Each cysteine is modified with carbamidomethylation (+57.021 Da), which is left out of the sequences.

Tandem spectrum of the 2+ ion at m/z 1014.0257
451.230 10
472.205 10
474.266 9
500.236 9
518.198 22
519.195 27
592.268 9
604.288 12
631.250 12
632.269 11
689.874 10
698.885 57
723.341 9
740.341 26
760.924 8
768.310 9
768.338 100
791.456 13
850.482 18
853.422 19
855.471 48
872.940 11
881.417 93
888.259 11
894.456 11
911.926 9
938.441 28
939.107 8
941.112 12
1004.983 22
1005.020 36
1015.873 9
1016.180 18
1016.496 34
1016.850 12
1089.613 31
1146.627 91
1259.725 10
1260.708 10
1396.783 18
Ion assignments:
y7	850.482
y10	1089.613
y11	1146.627
y12	1259.725
y13	1396.783
y13^2	698.885
y16^2	855.471
b5	518.198
b7	768.338
b8	881.417
b9	938.441
y13-H2O^2	689.874
a7	740.341
a8	853.422
precursor-H2O^2	1005.020
int EAIH	451.230
Likeliest peptide: MADEAIHIGPAAALQSYLR
Certainty: 0.90
Formula: C89H143N25O27S
Monoisotopic mass: 2026.0306 Da
Matched intensity: 67%
Bond coverage: 7 of 18
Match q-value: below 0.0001
Neutral mass: 2026.037 Da

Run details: The biological material was derived from Adineta vaga. Sample details: material: whole animal soluble protein extract. The protease here was trypsin. The instrument in this experiment was timsTOF Pro.